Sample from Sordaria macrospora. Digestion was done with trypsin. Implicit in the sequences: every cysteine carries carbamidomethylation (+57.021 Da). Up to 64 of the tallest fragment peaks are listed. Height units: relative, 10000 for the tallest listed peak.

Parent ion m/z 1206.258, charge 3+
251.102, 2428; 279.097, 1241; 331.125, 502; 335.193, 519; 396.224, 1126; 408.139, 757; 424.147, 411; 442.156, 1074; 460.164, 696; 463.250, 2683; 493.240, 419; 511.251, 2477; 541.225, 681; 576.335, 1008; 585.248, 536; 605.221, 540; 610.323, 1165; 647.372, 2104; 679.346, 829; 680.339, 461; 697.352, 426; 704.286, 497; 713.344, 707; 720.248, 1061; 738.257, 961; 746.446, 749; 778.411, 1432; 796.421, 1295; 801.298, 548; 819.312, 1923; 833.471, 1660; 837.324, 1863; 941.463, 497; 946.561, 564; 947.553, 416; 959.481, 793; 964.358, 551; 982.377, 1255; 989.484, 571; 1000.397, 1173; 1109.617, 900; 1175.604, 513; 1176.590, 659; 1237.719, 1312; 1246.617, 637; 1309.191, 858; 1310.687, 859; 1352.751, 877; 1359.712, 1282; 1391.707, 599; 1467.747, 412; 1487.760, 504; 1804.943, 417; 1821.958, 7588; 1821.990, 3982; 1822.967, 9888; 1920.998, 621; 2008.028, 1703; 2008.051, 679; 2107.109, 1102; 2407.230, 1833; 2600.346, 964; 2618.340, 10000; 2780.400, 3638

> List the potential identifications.
DYEGTGDVYPLGQDVSVPGSLN[+0.9840]DKYLSVAIGASTK
Estimated confidence: highly likely, 95%

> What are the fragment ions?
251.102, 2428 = a2; 279.097, 1241 = b2; 331.125, 502 = internal GTGD; 335.193, 519 = y3; 396.224, 1126 = internal PLGQ; 408.139, 757 = b3; 424.147, 411 = none; 442.156, 1074 = none; 460.164, 696 = none; 463.250, 2683 = y5; 493.240, 419 = none; 511.251, 2477 = internal PLGQD; 541.225, 681 = none; 576.335, 1008 = y6; 585.248, 536 = internal PGSLN[+0.9840]D; 605.221, 540 = b6-H2O; 610.323, 1165 = internal PLGQDV; 647.372, 2104 = y7; 679.346, 829 = none; 680.339, 461 = none; 697.352, 426 = none; 704.286, 497 = none; 713.344, 707 = none; 720.248, 1061 = b7-H2O; 738.257, 961 = b7; 746.446, 749 = y8; 778.411, 1432 = none; 796.421, 1295 = none; 801.298, 548 = none; 819.312, 1923 = b8-H2O; 833.471, 1660 = y9; 837.324, 1863 = b8; 941.463, 497 = none; 946.561, 564 = y10; 947.553, 416 = none; 959.481, 793 = none; 964.358, 551 = none; 982.377, 1255 = b9-H2O; 989.484, 571 = none; 1000.397, 1173 = b9; 1109.617, 900 = y11; 1175.604, 513 = y23++; 1176.590, 659 = none; 1237.719, 1312 = y12; 1246.617, 637 = none; 1309.191, 858 = y26++; 1310.687, 859 = none; 1352.751, 877 = y13; 1359.712, 1282 = none; 1391.707, 599 = none; 1467.747, 412 = y14; 1487.760, 504 = none; 1804.943, 417 = y18-NH3; 1821.958, 7588 = y18; 1821.990, 3982 = none; 1822.967, 9888 = y18 isotope; 1920.998, 621 = y19; 2008.028, 1703 = none; 2008.051, 679 = y20; 2107.109, 1102 = y21; 2407.230, 1833 = y24; 2600.346, 964 = y26-NH3; 2618.340, 10000 = none; 2780.400, 3638 = y27

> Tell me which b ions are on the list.
b2, b3, b7, b8 and b9.

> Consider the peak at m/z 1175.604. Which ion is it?
The peak at m/z 1175.604 is assigned to y23++, which represents the last 23 residues (QDVSVPGSLNDKYLSVAIGASTK), charge 2+.